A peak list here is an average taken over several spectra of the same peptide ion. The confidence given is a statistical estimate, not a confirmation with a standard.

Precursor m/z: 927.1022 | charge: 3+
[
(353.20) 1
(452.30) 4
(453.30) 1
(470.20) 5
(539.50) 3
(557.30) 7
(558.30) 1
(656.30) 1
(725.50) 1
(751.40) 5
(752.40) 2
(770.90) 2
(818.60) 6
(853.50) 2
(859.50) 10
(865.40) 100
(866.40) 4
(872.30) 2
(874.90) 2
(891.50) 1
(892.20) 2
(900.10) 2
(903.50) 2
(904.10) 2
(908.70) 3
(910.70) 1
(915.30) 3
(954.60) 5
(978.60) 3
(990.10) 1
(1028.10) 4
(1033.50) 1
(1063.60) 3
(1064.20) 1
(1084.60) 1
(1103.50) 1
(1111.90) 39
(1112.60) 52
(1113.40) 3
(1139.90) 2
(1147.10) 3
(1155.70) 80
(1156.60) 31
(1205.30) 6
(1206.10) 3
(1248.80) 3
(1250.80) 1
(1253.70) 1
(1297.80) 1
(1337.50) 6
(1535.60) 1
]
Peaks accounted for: y15^2+ = 874.90 | y16^2+ +C[+57.0215] = 954.60 | y17^2+ +F = 1028.10 | y18^2+ +A = 1063.60 | y19^2+ +P = 1111.90 | y20^2+ +S = 1155.70 | y21^2+ +V = 1205.30 | y22^2+ +S = 1248.80 | b5 = 470.20 | b6 +S = 557.30 | y7-H2O = 751.40 | b5-H2O = 452.30 | y23-H2O^3+ or y23-NH3^3+ = 859.50 | b5-H2O M+1 = 453.30 | b6 M+1 = 558.30
Proposed peptides:
- ADPSVSPAFC[+57.0215]PDFLIETYLDHAGEK [90%]
Modifications: carbamidomethylation on C10 | Chemical formula: C125H183N29O41S | Intensity explained: 41% | Species: Schizosaccharomyces pombe

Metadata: Species of origin: Schizosaccharomyces pombe. Fragmentation used: CID. Fragment tolerance: 0.5 m/z.